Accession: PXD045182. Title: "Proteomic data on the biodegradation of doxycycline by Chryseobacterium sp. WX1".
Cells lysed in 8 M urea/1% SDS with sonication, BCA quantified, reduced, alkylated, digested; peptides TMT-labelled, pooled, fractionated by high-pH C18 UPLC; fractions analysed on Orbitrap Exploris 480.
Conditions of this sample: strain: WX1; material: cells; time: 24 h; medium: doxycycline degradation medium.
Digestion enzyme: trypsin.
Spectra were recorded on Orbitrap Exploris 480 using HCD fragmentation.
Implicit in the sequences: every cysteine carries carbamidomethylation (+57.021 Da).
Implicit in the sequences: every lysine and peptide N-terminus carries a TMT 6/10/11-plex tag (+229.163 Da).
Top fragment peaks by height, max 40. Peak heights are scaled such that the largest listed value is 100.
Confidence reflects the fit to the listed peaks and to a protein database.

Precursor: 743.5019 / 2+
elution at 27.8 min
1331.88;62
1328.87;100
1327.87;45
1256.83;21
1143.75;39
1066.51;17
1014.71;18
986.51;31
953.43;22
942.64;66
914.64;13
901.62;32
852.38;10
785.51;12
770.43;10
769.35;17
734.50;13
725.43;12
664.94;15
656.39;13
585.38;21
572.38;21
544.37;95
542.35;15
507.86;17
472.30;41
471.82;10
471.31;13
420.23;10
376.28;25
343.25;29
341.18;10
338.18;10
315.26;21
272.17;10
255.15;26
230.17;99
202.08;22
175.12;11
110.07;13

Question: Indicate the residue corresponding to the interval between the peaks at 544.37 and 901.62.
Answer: The gap amounts to 357.25; the matching residue is lysine (K) with a TMT 6/10/11-plex tag at residue mass 357.26.

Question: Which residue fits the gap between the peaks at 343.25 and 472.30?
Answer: Gap: 129.05 | Match: glutamate (E) | Residue mass: 129.04

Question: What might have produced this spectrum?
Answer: IEIKPAK
Estimated probability: 98%

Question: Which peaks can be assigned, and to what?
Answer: {"376.28": "y1 +K", "544.37": "y3 +PA", "901.62": "y4 +K", "1014.71": "y5 +I", "507.86": "y5²⁺", "1143.75": "y6 +E", "572.38": "y6²⁺", "343.25": "b1 +I", "472.30": "b2 +E", "585.38": "b3 +I", "942.64": "b4 +K", "471.82": "b4²⁺", "315.26": "a1", "914.64": "a4", "734.50": "precursor-H2O²⁺", "230.17": "intact tag"}

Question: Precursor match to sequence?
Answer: Calculation gives m/z 743.5022, hence an error of -0.4 ppm.